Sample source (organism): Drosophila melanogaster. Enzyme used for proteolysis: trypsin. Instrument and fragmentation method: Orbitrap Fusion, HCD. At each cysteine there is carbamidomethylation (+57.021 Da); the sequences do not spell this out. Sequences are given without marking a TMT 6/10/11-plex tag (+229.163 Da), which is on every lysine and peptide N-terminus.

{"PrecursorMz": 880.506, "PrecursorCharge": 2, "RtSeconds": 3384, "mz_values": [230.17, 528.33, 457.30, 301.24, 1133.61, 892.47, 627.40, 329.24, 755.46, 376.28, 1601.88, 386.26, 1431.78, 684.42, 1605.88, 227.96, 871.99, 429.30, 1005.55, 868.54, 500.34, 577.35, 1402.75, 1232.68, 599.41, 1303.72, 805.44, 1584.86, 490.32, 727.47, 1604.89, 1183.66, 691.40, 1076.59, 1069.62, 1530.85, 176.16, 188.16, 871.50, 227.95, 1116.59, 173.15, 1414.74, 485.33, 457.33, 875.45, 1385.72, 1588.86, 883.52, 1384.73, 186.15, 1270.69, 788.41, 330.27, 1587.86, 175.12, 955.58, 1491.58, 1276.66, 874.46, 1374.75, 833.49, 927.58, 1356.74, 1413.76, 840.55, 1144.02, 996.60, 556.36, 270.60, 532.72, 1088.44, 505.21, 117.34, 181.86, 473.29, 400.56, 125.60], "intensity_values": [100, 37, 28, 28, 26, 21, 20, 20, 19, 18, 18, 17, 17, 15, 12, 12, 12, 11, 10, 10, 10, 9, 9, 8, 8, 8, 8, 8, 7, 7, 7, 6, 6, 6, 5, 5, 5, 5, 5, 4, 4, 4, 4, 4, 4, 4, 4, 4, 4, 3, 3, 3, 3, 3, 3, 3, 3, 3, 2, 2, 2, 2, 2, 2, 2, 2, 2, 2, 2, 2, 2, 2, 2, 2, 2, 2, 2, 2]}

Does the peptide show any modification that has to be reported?
No, there is none to report.

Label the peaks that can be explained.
{"230.17": "whole tag", "301.24": "a1", "329.24": "b1", "376.28": "y1", "386.26": "b2", "429.30": "a3", "457.30": "b3", "473.29": "y2-NH3", "490.32": "y2", "500.34": "a4", "528.33": "b4", "577.35": "y3", "599.41": "a5", "627.40": "b5", "684.42": "b6", "691.40": "y4", "727.47": "a7", "755.46": "b7", "788.41": "y5-NH3", "805.44": "y5", "840.55": "a8", "868.54": "b8", "871.50": "parent-H2O 2+", "871.99": "parent-NH3 2+", "874.46": "y6-H2O", "875.45": "y6-NH3", "892.47": "y6", "927.58": "a9", "955.58": "b9", "1005.55": "y7", "1069.62": "b10", "1076.59": "y8", "1116.59": "y9-NH3", "1133.61": "y9", "1183.66": "b11", "1232.68": "y10", "1270.69": "b12", "1303.72": "y11", "1356.74": "y12-H2O", "1374.75": "y12", "1384.73": "b13", "1413.76": "y13-H2O", "1414.74": "y13-NH3", "1431.78": "y13"}

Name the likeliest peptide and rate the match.
- VGAAVGALSNNSNK | 99%

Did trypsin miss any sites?
No missed cleavages.

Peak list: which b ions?
b1, b2, b3, b4, b5, b6, b7, b8, b9, b10, b11, b12 and b13.